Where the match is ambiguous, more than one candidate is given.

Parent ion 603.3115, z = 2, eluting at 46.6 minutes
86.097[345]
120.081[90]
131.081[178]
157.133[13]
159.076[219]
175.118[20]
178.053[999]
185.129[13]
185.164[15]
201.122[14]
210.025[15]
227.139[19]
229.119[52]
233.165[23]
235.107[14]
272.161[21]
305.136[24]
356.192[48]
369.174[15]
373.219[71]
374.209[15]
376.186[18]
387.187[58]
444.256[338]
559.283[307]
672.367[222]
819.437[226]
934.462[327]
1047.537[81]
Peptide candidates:
* SALDFLDAPTR	99%
Elemental formula: C53H84N14O18
Theoretical neutral mass: 1204.6088 Da
Precursor mass error: -0.3 ppm
Explained intensity: 70%
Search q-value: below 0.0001
Organism: Amycolatopsis mediterranei
Precursor neutral mass: 1204.608 Da
Fragment assignments: imm L/I (86.097) | y4 (444.256) | y8 (934.462) | y5 (559.283) | y7 (819.437) | y6 (672.367) | b2 (159.076) | a2 (131.081) | imm F (120.081) | y9 (1047.537) | y3 (373.219) | b4 (387.187) | int LD (229.119) | y3-NH3 (356.192) | b3 (272.161) | y1 (175.118) | int LDF (376.186) | b4-H2O (369.174) | int LD-CO (201.122) | int AL-CO (157.133) | int AL (185.129)

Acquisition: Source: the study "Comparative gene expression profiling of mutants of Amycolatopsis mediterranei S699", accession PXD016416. Sample origin: Amycolatopsis mediterranei S699. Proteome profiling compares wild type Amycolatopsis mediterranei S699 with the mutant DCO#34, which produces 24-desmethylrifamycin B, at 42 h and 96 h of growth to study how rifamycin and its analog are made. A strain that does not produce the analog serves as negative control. Experimental condition: material: cells. The protein sample was treated with trypsin for digestion. Data were collected on Q Exactive.